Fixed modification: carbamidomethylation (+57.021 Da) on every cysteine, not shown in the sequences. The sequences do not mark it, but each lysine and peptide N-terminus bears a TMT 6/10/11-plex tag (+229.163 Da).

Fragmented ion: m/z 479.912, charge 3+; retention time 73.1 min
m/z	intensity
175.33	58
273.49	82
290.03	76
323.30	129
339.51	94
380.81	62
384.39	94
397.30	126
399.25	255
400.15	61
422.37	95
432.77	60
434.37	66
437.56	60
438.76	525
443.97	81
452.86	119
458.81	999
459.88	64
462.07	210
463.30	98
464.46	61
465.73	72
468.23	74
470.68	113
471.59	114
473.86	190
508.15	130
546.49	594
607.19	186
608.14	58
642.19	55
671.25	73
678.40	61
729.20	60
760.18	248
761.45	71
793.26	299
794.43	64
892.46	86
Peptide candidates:
1) MM(ox)VADVFSHR (50%)
2) M(ox)MVADVFSHR (50%)
Taxon: Homo sapiens
Peak identities for the first candidate: 399.25 -> y3, 546.49 -> y4, 273.49 -> y4²⁺, 323.30 -> y5²⁺, 760.18 -> y6, 380.81 -> y6²⁺, 465.73 -> y8²⁺, 508.15 -> b2, 607.19 -> b3, 678.40 -> b4, 793.26 -> b5, 397.30 -> b5²⁺, 892.46 -> b6, 437.56 -> b6-H2O²⁺, 473.86 -> parent-H2O³⁺, 400.15 -> y3 13C, 608.14 -> b3 13C, 794.43 -> b5 13C

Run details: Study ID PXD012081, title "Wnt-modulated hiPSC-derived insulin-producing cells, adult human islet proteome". The sample derives from Homo sapiens. The proteins were cleaved with trypsin. Which instrument and fragmentation? Orbitrap Fusion and CID. Fragment m/z values are accurate only to about 0.5.